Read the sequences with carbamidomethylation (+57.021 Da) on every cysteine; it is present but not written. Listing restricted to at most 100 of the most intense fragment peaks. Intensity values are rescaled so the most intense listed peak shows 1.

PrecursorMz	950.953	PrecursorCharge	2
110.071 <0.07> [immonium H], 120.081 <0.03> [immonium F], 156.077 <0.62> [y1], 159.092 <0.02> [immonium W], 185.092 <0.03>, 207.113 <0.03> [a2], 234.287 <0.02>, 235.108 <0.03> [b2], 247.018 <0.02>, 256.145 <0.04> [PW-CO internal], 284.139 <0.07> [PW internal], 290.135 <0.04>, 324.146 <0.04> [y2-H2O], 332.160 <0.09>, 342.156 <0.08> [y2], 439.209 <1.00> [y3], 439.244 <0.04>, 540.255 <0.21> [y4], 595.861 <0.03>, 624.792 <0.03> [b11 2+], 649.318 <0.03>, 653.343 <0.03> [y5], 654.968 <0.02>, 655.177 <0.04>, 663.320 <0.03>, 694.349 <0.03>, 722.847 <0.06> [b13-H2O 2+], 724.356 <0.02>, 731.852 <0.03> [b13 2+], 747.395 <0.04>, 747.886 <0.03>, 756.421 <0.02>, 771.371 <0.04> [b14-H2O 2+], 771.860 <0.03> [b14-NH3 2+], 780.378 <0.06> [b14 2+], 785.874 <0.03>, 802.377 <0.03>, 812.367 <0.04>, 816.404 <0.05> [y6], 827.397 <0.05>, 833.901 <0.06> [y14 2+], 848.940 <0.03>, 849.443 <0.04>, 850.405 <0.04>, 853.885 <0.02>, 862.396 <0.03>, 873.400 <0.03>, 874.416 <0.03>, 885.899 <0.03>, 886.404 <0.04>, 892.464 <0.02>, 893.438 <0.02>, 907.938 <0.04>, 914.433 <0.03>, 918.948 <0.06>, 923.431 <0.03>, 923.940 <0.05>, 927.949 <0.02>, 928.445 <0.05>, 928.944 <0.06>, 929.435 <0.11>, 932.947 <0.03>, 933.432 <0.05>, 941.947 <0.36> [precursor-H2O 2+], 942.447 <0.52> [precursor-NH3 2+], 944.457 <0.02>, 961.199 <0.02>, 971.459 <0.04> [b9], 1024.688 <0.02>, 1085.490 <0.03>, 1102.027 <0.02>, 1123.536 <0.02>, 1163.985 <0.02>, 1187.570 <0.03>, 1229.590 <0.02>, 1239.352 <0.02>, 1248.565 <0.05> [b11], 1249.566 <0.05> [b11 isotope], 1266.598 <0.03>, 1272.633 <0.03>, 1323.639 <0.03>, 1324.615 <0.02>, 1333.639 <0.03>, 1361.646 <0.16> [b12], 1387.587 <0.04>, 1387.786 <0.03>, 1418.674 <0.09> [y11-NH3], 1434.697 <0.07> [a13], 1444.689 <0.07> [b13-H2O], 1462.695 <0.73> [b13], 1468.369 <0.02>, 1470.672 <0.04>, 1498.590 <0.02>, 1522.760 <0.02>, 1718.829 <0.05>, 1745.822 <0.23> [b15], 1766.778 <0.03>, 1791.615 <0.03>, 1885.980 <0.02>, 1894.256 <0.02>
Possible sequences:
- SFGSSYSRVNYLTPWH, probability 0.99
PTMs: none; Molecular formula: C88H121N23O25; Calculated monoisotopic mass: 1899.8904 Da; Bond coverage: 8 of 15; Precursor neutral mass: 1899.891 Da

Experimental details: Fragmentation type: HCD. No biological sample was used; the peptides were synthesised.